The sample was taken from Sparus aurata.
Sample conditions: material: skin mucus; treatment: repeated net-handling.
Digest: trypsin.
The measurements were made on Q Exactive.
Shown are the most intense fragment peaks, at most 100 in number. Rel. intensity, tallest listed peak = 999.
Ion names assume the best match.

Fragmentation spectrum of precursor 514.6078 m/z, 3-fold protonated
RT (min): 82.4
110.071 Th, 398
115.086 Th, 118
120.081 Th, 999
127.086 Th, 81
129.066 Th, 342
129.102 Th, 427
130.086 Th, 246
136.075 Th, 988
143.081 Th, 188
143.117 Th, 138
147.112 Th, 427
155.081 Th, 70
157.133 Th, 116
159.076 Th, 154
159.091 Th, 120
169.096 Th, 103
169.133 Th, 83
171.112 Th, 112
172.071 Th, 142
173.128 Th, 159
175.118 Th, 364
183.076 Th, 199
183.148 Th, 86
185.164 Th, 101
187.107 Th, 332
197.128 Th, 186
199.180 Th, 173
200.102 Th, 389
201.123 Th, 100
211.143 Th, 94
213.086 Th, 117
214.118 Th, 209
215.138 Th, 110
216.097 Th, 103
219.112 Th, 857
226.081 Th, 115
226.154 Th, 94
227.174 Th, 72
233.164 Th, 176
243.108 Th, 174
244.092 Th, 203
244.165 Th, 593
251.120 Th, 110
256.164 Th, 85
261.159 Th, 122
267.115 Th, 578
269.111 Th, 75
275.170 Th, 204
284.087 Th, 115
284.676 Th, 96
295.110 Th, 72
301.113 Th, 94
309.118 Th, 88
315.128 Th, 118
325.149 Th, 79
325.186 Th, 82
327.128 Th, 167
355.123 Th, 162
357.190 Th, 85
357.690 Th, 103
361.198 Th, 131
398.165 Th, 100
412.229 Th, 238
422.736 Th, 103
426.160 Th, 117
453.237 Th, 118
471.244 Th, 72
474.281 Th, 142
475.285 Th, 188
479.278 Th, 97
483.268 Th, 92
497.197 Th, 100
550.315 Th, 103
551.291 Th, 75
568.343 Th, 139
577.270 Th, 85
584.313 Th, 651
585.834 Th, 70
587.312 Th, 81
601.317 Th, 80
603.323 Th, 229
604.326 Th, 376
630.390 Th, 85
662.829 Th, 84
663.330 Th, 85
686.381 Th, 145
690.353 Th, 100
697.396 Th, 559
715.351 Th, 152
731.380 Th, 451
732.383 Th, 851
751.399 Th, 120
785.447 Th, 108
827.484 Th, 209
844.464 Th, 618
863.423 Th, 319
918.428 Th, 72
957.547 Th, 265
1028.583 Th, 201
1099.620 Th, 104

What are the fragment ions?
y1 +K at 147.112, y3 +GA at 275.170, y4 +H at 412.229, y6 +AT at 584.313, y7 +L at 697.396, y8 +F at 844.464, y8++ at 422.736, y9 +L at 957.547, y9++ at 479.278, y10 +A at 1028.583, y11 +A at 1099.620, y11++ at 550.315, y12++ +A at 585.834, b2 +AG at 129.066, b3 +N at 243.108, b14++ at 662.829, y1-H2O at 129.102, y1-NH3 at 130.086, y2-NH3 at 201.123, b3-NH3 at 226.081, b4-NH3 at 355.123, b5-NH3 at 426.160, b6-NH3 at 497.197, internal AAA at 214.118, internal AAL at 256.164, internal GNE at 301.113, internal NEA at 315.128, imm. H at 110.071, imm. F at 120.081, b14++ isotope at 663.330

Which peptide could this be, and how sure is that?
AGNEAAALFLATHGAK, secure

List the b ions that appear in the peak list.
b2, b3 and b14.

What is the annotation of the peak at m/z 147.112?
m/z 147.112 is due to y1, that is, the last residue (K), charge 1+.

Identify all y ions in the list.
y1, y3, y4, y6, y7, y8, y9, y10, y11 and y12.

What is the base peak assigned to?
mz=120.081; ion=imm. F; description=the immonium ion of phenylalanine